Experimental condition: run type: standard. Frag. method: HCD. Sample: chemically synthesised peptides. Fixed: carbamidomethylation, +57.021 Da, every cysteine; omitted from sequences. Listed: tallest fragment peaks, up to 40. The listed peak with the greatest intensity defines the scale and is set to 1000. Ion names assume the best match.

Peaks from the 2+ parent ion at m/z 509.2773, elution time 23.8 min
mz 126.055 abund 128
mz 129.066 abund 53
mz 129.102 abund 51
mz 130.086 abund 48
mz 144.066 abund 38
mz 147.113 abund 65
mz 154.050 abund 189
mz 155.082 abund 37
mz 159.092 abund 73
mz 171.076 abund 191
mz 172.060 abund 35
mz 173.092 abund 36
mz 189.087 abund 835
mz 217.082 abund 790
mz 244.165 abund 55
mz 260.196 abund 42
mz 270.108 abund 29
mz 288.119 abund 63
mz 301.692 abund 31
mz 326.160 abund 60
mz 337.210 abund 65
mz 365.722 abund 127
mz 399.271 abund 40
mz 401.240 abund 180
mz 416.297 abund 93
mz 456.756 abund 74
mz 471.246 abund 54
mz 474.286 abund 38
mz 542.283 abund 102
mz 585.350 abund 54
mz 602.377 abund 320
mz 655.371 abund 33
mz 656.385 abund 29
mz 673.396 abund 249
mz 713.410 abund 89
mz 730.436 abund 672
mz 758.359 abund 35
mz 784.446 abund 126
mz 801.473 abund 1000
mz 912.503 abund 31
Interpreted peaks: 147.11 y1+ +K; 260.20 y2+ +L; 416.30 y3+ +R; 602.38 y4+ +W; 301.69 y4++; 337.21 y5++ +A; 730.44 y6+ +G; 365.72 y6++; 801.47 y7+ +A; 401.24 y7++; 217.08 b2+ +SE; 288.12 b3+ +A; 758.36 b7+; 129.10 y1-H2O+; 130.09 y1-NH3+; 399.27 y3-NH3+; 585.35 y4-NH3+; 656.39 y5-NH3+; 713.41 y6-NH3+; 784.45 y7-NH3+; 912.50 y8-H2O+; 456.76 y8-H2O++; 270.11 b3-H2O+; 189.09 a2+; 129.07 int. AG; 471.25 int. GAWR; 159.09 immonium W
Rank 1: SEAGAWRLK (confidence 0.99)
Calculated mass: 1016.5403 Da
Share of listed intensity explained: 81%
Bonds covered: 7 of 8
Precursor neutral mass: 1016.540 Da
Order not fixed by the main ion series: S1-E2